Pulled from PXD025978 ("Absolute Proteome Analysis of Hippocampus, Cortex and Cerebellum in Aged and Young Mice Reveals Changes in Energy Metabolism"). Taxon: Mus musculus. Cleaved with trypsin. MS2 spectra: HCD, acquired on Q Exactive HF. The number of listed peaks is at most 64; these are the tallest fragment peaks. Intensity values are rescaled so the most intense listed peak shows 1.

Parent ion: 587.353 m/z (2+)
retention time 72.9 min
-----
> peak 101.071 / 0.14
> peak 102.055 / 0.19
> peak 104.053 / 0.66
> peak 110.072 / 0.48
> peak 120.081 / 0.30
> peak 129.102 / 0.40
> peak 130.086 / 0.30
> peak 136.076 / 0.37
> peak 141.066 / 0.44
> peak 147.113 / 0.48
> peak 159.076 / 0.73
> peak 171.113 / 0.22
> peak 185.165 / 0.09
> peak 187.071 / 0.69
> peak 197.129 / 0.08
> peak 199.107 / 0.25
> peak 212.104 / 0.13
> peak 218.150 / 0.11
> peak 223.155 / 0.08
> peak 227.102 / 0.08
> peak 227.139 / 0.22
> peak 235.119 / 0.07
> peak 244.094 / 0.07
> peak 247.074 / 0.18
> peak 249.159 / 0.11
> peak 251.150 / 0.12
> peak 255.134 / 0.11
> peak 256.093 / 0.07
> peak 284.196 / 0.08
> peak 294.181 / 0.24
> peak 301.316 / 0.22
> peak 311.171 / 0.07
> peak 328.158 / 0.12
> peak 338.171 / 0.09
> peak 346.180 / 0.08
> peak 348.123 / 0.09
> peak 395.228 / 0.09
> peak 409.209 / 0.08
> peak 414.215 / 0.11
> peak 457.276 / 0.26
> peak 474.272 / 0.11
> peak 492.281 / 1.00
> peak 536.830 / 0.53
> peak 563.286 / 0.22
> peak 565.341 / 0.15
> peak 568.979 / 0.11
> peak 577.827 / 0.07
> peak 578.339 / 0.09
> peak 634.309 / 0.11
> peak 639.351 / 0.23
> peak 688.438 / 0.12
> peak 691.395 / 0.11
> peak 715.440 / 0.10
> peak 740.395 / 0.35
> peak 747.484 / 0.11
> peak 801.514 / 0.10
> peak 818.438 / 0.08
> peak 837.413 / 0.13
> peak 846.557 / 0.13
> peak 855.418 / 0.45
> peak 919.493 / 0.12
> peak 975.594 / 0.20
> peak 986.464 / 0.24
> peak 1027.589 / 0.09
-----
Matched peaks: 102.055: imm. E; 120.081: imm. F; 129.102: y1-H2O; 130.086: y1-NH3; 147.113: y1; 171.113: a2; 199.107: b2; 218.150: y2; 409.209: b4-H2O; 536.830: y9 2+; 578.339: precursor-H2O 2+; 747.484: y6; 846.557: y7; 975.594: y8; 1027.589: b9
Peptide call: TPEVIRLFAK
Estimated confidence: 99%
Chemical formula: C55H92N14O14
Theoretical neutral mass: 1172.6917 Da
Share of listed intensity explained: 25%
Protein match: Protein LZIC (Lzic, Q8K3C3)
Protein positions: 91-100
Taxon: Mus musculus
Residues the ladder does not order: I5-F8
Further peaks fit a co-eluting peptide: GEMDTFPTFK, 2+, precursor 586.77. Ions: 187.071: b2; 294.181: y2; 395.228: y3; 492.281: y4; 639.351: y5; 740.395: y6; 855.418: y7; 986.464: y8